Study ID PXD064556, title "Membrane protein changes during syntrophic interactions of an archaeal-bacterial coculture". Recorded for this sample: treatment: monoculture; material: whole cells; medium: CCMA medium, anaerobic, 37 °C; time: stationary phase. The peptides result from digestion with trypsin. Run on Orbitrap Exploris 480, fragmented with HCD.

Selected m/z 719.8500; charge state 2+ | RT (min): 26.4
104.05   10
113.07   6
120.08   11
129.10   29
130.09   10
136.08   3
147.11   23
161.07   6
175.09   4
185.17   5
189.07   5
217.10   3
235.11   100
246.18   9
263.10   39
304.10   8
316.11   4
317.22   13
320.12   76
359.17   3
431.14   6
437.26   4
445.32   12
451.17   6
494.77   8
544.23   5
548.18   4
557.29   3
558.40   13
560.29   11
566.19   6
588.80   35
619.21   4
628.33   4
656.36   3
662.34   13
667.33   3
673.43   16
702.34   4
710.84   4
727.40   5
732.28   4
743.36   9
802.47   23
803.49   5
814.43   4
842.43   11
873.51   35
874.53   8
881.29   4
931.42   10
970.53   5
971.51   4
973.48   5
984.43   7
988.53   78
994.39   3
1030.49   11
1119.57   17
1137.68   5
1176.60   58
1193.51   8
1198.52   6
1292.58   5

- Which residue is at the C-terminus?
  K = lysine.

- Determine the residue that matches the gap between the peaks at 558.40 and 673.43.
  For a gap of 115.03, the match is aspartate (D), with residue mass 115.03.

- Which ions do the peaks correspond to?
  a2 235.11
y9 988.53
b3 320.12
y11 1176.60
b2 263.10
y8 873.51
y11^2+ 588.80
y1-18 129.10
y7 802.47
y1 147.11
y10 1119.57
y6 673.43
y3 317.22
y12^2+ 662.34
y5 558.40
y4 445.32
Imm-F 120.08
y10^2+ 560.29
Imm-M 104.05
y1-17 130.09
y2 246.18
y9^2+ 494.77
internal GMD 304.10
b11 1193.51
b4 451.17
internal GM-28 161.07
b5 566.19
internal DAED 431.14
internal GM 189.07
b12 1292.58
y9-18 970.53
b5-18 548.18
y8^2+ 437.26
y9-17 971.51
internal DAE 316.11
b9 994.39

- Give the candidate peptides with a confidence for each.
  DFGMDAEDLKAVK
Est. probability: 99%
Not ruled out: none close

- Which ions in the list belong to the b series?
  b2, b3, b4, b5, b9, b11 and b12.

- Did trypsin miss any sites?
  1: after K10.

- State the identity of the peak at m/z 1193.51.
  mz=1193.51; ion=b11; description=the first 11 residues (DFGMDAEDLKA), charge 1+